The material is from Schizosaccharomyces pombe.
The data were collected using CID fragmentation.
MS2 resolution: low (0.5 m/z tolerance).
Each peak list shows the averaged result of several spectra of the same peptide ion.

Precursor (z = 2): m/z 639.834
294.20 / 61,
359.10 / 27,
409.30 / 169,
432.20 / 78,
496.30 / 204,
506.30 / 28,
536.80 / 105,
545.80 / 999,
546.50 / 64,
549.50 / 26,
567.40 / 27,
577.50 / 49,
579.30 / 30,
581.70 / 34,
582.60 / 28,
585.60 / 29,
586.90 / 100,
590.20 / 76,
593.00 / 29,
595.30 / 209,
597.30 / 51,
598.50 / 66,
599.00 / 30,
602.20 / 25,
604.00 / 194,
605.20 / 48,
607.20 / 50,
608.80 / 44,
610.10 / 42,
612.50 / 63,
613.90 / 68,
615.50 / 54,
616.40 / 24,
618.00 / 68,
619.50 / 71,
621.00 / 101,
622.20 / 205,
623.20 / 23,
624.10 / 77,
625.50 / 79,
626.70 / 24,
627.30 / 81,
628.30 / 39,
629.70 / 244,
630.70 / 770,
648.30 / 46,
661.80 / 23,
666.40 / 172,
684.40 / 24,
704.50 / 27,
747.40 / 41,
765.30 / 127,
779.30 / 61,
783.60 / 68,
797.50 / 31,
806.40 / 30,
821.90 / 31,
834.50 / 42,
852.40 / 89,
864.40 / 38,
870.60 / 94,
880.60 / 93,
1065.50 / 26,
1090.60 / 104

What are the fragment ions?
294.20 y2 | 409.30 y3 | 496.30 y4 | 595.30 y5 | 666.40 y6 | 880.60 y8 | 1090.60 y10 | 545.80 y10(2+) | 684.40 b7 | 783.60 b8 | 870.60 b9 | 648.30 y6-18 | 630.70 precursor-18(2+)

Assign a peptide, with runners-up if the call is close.
STPLTLAVSDM[+15.9949]K
Chance of being right: 99%
Alternatives: -

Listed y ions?
y2, y3, y4, y5, y6, y8 and y10.

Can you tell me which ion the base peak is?
Assignment for m/z 545.80: y10(2+), i.e. the last 10 residues (PLTLAVSDMK), charge 2+.